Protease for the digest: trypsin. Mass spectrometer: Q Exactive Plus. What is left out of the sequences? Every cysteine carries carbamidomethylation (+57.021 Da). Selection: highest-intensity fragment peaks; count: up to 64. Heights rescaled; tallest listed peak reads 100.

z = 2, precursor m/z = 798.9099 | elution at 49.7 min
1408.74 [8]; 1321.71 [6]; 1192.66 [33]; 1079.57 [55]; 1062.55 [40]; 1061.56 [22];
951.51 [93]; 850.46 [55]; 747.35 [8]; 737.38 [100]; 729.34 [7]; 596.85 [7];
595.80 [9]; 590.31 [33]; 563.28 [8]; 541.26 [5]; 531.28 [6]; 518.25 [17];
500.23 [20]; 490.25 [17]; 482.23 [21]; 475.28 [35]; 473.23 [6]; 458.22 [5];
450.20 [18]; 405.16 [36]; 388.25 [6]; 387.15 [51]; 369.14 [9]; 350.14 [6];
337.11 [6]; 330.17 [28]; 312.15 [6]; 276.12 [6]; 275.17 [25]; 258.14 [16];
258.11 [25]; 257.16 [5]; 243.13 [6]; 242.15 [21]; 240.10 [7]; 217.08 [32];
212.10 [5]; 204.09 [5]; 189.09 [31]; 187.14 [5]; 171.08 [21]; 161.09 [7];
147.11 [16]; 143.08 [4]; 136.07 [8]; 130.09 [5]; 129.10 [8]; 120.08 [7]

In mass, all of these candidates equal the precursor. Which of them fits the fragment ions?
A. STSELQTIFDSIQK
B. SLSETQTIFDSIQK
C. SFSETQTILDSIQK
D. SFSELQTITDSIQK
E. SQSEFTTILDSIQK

(A)

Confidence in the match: 0.99
Explained peaks:
mz,ion
737.38,y6
951.51,y8
1079.57,y9
850.46,y7
387.15,b4-H2O
1062.55,y9-NH3
405.16,b4
475.28,y4
1192.66,y10
590.31,y5
217.08,int(SE)
189.09,b2
330.17,int(SEL)
275.17,y2
258.11,b3-H2O
1061.56,y9-H2O
171.08,b2-H2O
242.15,int(LQ)
500.23,b5-H2O
518.25,b5
490.25,a5
147.11,y1
258.14,y2-NH3
1408.74,y12
747.35,b7
129.10,y1-H2O
729.34,b7-H2O
120.08,imm. F
161.09,a2
1321.71,y11
388.25,y3
243.13,int(EL)
531.28,y9-H2O 2+
350.14,int(FDS)
312.15,int(SEL-H2O)
276.12,b3
130.09,y1-NH3
257.16,y2-H2O
458.22,int(SELQ)